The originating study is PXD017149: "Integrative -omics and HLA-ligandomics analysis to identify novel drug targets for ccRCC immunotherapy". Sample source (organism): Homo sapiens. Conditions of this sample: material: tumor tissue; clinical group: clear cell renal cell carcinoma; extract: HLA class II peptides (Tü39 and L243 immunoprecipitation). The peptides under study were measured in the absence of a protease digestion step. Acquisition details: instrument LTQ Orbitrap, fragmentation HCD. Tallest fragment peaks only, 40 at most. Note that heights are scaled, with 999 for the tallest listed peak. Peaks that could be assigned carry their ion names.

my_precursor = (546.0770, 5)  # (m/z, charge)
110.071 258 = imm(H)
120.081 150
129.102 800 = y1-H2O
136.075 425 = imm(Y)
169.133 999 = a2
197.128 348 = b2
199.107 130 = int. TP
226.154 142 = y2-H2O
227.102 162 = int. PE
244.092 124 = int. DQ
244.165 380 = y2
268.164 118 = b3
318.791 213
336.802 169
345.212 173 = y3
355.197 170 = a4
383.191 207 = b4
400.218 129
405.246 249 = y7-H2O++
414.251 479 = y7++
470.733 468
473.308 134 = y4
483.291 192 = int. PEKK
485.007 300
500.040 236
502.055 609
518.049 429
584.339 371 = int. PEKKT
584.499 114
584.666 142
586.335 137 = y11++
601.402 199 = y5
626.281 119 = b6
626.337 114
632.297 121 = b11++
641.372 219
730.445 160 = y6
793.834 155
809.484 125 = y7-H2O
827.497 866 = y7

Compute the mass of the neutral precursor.
Mass (neutral) 2725.349 Da, computed as (m/z − 1.00728) × 5.

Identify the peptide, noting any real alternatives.
PVADQDQCIRHYEGSTVPEKKTPK
How sure: confident

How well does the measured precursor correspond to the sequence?
The computed m/z is 546.0771; the error is therefore -0.3 ppm.

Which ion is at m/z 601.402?
mz=601.402; ion=y5; description=the last 5 residues (KKTPK), charge 1+